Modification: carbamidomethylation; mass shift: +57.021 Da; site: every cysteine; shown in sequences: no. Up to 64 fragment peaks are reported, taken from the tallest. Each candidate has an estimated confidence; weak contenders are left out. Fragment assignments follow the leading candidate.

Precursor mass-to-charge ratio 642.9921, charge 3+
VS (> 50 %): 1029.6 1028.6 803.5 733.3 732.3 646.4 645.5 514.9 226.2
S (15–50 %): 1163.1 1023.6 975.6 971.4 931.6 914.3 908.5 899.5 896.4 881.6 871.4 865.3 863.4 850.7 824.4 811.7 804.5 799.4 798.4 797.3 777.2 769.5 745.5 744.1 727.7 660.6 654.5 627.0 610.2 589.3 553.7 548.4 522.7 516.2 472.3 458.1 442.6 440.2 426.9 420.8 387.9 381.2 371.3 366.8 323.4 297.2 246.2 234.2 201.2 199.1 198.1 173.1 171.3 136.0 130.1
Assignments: 548.4 y4 | 645.5 y5 | 323.4 y5^2 | 732.3 y6 | 366.8 y6^2 | 803.5 y7 | 931.6 y8 | 1028.6 y9 | 514.9 y9^2 | 865.3 y17^2 | 199.1 b2 | 458.1 b5 | 654.5 b7 | 798.4 b9 | 899.5 b10 | 440.2 b5-H2O | 799.4 b9 iso1 | 804.5 y7 iso1
Possible peptides:
1) TPASTPVSGTPQASPMIER (almost certain, 99%)
Mods: none | Elemental formula: C81H135N23O29S | Calculated mass: 1925.9517 Da | Precursor mass error: +1.4 ppm | Share of listed intensity explained: 40% | Backbone bonds with an ion: 10 of 18 | Source protein: BAR/IMD domain-containing adapter protein 2-like 1 (BAIAP2L1, Q9UHR4) | Location: 248-266 | Observed mass: 1925.954 Da | Residues whose order the peaks leave open: T1-P2, A3-T5, P6-V7, S8-G9, M16-R19

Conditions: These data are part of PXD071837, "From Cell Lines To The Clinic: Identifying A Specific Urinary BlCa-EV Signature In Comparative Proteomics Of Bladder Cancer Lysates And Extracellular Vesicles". Organism(s): Homo sapiens. Cleaved with trypsin. Spectra were acquired by HCD fragmentation; the instrument was Orbitrap Eclipse. MS2 resolution: low (0.5 m/z tolerance).